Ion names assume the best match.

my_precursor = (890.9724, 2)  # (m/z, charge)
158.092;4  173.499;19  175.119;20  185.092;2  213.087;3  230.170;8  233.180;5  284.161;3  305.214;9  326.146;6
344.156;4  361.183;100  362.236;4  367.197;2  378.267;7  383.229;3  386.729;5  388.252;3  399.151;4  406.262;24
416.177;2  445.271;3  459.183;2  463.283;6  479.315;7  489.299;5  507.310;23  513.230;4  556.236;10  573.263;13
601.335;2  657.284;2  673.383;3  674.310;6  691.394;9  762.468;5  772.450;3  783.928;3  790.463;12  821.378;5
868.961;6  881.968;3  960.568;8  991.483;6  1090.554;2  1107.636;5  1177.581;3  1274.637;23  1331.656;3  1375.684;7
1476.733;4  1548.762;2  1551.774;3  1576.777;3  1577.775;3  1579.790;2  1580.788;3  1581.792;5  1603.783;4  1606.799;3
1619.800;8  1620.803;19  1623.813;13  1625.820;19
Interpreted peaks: 158.092 [y1-17] | 175.119 [y1] | 185.092 [internal PS] | 213.087 [internal PD] | 284.161 [internal PSV] | 305.214 [intact tag] | 344.156 [y3-17] | 361.183 [y3] | 378.267 [a1] | 383.229 [internal PSVV] | 399.151 [internal PDGE] | 406.262 [b1] | 459.183 [y4-17] | 479.315 [a2] | 489.299 [b2-18] | 507.310 [b2] | 556.236 [y5-17] | 573.263 [y5] | 601.335 [internal PSVVAF] | 657.284 [y6-17] | 673.383 [b4-18] | 674.310 [y6] | 691.394 [b4] | 762.468 [a5] | 772.450 [b5-18] | 790.463 [b5] | 821.378 [y7] | 881.968 [precursor-18^2] | 960.568 [b7] | 991.483 [y9] | 1090.554 [y10] | 1107.636 [b8] | 1177.581 [y11] | 1274.637 [y12] | 1375.684 [y13]
Top candidate: [+304.2071]-TTPSVVAFTPDGER, 0.99
Chemical formula: C72[13C]7H126N18[15N]2O26
Error: -1.4 ppm
Explained intensity: 67%
Residues the ladder does not order: V6-A7, P10-D11, G12-E13

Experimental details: The sample originates from Rattus norvegicus. Experimental condition: material: whole brain. The protease used was trypsin. Instrument: Orbitrap Fusion, HCD.